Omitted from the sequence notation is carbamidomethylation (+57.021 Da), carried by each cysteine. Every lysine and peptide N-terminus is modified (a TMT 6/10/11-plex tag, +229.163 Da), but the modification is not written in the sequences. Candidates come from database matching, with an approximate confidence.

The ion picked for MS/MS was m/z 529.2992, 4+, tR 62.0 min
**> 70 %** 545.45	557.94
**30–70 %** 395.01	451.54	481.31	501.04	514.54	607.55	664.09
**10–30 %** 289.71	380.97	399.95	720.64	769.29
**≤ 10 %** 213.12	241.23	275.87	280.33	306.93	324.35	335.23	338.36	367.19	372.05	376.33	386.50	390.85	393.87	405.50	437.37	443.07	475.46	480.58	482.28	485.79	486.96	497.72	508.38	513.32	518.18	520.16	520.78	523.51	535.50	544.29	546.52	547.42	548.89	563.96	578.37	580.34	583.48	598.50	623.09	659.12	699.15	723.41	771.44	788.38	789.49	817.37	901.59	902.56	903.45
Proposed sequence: HNPPILVSGGDEGHVK, confident, 99%
Molecular formula: C88[13C]8H154N24[15N]2O27 | Monoisotopic mass: 2113.1686 Da | Explained intensity: 82% | Backbone bonds with an ion: 12 of 15 | Protein match: Pre-mRNA-splicing factor cwf17 (PAPYR_1948, A0ABQ8UST0) | Position in protein: 164-179 | Protein's organism: Paratrimastix pyriformis | Order taken from the database: G9-D11, G13-H14
Fragment ions:
557.94 → y_9++
545.45 → y_14+++
607.55 → y_10++
451.54 → b_6++
664.09 → y_11++
514.54 → y_8++
395.01 → b_5++
501.04 → b_7++
481.31 → b_2
769.29 → y_13++
720.64 → y_12++
399.95 → y_5++
289.71 → b_3++
659.12 → b_11++
437.37 → y_11-H2O+++ or y_11-NH3+++
376.33 → y_1
482.28 → b_2 M+1
788.38 → b_5
901.59 → b_6
367.19 → b_1
475.46 → y_2
902.56 → b_6 M+1
723.41 → b_12++
789.49 → b_5 M+1
578.37 → b_3

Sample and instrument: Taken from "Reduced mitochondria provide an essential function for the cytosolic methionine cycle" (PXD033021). Sampled organism(s): Paratrimastix pyriformis. The sample: material: cells; tmt channels: differential centrifugation subcellular fractions (LOPIT). enzyme=trypsin. Data were collected with CID fragmentation on Orbitrap Fusion. Fragments were measured at unit resolution, so match them within 0.5 m/z.